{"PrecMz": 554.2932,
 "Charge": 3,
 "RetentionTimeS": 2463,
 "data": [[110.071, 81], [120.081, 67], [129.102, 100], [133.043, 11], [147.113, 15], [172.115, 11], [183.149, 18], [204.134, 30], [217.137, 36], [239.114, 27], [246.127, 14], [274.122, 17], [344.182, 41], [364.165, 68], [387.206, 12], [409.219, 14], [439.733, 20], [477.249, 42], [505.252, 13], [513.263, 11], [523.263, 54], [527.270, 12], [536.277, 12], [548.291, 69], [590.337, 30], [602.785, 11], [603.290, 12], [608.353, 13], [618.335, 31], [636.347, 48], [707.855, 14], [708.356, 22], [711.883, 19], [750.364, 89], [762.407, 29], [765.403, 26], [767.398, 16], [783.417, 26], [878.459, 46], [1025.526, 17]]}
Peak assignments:
- y1, 147.113
- y2, 204.134
- y3, 364.165
- y4, 477.249
- y5, 590.337
- y6, 750.364
- y7, 878.459
- y7^2, 439.733
- y8, 1025.526
- y8^2, 513.263
- y12^2, 711.883
- y13^2, 762.407
- b2, 239.114
- b4, 409.219
- b5, 523.263
- b6, 636.347
- b7, 783.417
- b9^2, 536.277
- y1-18, 129.102
- b5-18, 505.252
- b6-18, 618.335
- b7-18, 765.403
- b9-18^2, 527.270
- a6, 608.353
- prec-18^3, 548.291
- int(C[Carbamidomethyl]I-28), 246.127
- int(C[Carbamidomethyl]I), 274.122
- int(C[Carbamidomethyl]II), 387.206
- imm(H), 110.071
- imm(F), 120.081
- imm(C(cam)), 133.043
Leading candidate: HTGINLFKC[Carbamidomethyl]IIC[Carbamidomethyl]GK
Certainty: very high
Elemental formula: C73H121N21O19S2
Share of listed intensity explained: 85%
Observed mass: 1659.858 Da
Order not shown by the fragments: G3-I4

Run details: The sample: run type: standard. Fragmentation type: HCD. Source: synthetic peptides.